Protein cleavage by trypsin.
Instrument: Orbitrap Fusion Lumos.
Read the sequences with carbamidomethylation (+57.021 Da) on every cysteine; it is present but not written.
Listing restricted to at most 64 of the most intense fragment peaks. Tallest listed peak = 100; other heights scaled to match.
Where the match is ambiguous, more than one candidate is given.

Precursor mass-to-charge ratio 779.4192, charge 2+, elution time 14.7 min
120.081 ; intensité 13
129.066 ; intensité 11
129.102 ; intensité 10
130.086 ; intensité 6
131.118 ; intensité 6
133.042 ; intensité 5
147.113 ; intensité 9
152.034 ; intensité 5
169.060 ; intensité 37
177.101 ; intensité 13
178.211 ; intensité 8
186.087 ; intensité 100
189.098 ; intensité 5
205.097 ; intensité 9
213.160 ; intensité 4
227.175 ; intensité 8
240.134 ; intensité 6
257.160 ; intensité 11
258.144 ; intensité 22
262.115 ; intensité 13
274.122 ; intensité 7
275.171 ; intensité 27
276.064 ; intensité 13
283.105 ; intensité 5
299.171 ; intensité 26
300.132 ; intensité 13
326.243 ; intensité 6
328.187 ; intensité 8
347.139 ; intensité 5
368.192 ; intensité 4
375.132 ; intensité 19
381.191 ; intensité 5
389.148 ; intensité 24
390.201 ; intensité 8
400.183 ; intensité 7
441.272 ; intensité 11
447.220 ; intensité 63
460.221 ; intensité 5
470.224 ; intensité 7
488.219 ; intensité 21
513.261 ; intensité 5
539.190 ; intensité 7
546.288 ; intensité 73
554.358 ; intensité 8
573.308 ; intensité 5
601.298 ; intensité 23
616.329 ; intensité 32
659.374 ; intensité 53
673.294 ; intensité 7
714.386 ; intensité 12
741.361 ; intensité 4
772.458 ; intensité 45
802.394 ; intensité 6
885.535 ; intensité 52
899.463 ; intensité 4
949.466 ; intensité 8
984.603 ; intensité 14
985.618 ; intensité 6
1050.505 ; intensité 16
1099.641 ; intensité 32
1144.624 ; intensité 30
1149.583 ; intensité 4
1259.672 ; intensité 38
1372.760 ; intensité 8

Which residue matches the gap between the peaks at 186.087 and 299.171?
The gap comes to 113.084. The residue that fits is leucine or isoleucine (L/I), residue mass 113.084.

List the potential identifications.
GQLCDVLLIVGDQK, 99%

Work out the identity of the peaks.
y(1) at 147.113 | y(2) at 275.171 | y(3) at 390.201 | y(4) at 447.220 | y(5) at 546.288 | y(6) at 659.374 | y(7) at 772.458 | y(8) at 885.535 | y(9) at 984.603 | y(10) at 1099.641 | y(11) at 1259.672 | y(12) at 1372.760 | b(2) at 186.087 | b(3) at 299.171 | b(6) at 673.294 | b(8) at 899.463 | y(1)-H2O at 129.102 | y(1)-NH3 at 130.086 | y(2)-H2O at 257.160 | y(2)-NH3 at 258.144 | b(2)-NH3 at 169.060 | internal-VL at 213.160 | internal-LL at 227.175 | internal-LC at 274.122 | internal-CD at 276.064 | internal-VLL at 326.243 | internal-DVL at 328.187 | internal-CDV at 375.132 | internal-LCD at 389.148 | internal-VGDQ at 400.183 | internal-DVLL at 441.272 | internal-LCDV at 488.219 | C(cam) immonium at 133.042